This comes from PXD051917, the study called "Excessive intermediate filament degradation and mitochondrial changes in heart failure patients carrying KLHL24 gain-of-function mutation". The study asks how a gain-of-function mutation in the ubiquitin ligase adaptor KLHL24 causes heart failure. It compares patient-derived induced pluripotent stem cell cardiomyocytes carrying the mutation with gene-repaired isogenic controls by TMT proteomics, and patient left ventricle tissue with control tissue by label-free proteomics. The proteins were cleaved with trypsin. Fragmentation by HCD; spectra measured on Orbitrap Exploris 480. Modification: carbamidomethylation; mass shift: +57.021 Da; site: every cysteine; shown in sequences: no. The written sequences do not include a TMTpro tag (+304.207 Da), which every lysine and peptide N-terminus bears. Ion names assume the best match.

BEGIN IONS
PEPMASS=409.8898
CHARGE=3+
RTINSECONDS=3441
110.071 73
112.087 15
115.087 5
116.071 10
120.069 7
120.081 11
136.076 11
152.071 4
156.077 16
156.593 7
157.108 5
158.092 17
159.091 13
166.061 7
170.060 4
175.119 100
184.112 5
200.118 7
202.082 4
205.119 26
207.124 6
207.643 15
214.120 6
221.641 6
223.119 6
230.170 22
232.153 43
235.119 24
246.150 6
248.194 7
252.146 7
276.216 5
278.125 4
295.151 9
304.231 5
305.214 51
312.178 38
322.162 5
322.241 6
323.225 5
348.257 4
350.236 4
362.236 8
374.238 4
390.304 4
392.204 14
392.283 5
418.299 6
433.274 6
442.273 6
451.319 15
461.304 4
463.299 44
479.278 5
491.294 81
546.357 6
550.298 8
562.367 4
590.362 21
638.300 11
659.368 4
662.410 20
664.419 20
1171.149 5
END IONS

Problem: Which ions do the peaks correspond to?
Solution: 110.071 [imm. H], 112.087 [imm. R-NH3], 156.593 [y2 2+], 157.108 [y1-H2O], 158.092 [y1-NH3], 159.091 [imm. W], 175.119 [y1], 205.119 [y3 2+], 207.124 [int. PH-CO], 214.120 [int. VN], 235.119 [int. PH], 295.151 [y2-NH3], 305.214 [cleaved tag], 312.178 [y2], 392.204 [y3-NH3], 463.299 [a1], 491.294 [b1], 562.367 [a2], 590.362 [b2], 638.300 [y5]

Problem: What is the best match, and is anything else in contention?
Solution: WVNDPHR [very high, 99%]

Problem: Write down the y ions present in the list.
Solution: y1, y2, y3 and y5.

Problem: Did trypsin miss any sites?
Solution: The peptide contains none.

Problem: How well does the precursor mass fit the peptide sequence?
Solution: m/z (calc) = 409.8900; error = -0.4 ppm.

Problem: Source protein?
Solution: Golgi phosphoprotein 3 (GOLPH3, Q9H4A6), residues 225 to 231.